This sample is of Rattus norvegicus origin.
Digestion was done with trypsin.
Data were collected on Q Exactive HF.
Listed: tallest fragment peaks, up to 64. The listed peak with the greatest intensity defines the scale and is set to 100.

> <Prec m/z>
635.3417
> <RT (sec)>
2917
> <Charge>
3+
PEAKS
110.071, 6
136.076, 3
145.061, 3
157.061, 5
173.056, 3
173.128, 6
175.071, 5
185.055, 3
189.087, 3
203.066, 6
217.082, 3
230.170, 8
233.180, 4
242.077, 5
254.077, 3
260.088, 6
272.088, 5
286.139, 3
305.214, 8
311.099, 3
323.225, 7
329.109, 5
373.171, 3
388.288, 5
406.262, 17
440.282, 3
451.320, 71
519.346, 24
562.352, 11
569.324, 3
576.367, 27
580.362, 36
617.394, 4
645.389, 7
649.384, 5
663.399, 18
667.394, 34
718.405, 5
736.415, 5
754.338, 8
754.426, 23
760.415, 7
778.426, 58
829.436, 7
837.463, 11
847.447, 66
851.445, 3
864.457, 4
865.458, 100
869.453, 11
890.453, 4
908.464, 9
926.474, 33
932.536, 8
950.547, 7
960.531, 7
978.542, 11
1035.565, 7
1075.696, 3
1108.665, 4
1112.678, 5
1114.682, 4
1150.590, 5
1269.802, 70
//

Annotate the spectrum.
mz,ion
451.320,y1 +K(+304.21)
580.362,y2 +E
667.394,y3 +S
754.426,y4 +S
869.453,y5 +D
926.474,y6 +G
406.262,b1 +(+304.21)-T
519.346,b2 +L
576.367,b3 +G
663.399,b4 +S
778.426,b5 +D
865.458,b6 +S
978.542,b7 +I
1035.565,b8 +G
1150.590,b9 +D
562.352,y2-H2O
649.384,y3-H2O
736.415,y4-H2O
851.445,y5-H2O
908.464,y6-H2O
645.389,b4-H2O
760.415,b5-H2O
847.447,b6-H2O
960.531,b7-H2O
837.463,a6
950.547,a7
145.061,int(GS)
157.061,int(SS-H2O)
173.056,int(GD)
175.071,int(SS)
185.055,int(SD-H2O)
189.087,int(SE-CO)
203.066,int(SD)
217.082,int(SE)
242.077,int(GSD-H2O)
260.088,int(GSD)
286.139,int(IGD)
373.171,int(LGSD)
305.214,tag ion

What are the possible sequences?
  (+304.21)-TLGSDSIGDSSEK(+304.21), 99%

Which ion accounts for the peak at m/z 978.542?
The peak at m/z 978.542 is b7: the first 7 residues (TLGSDSI), charge 1+.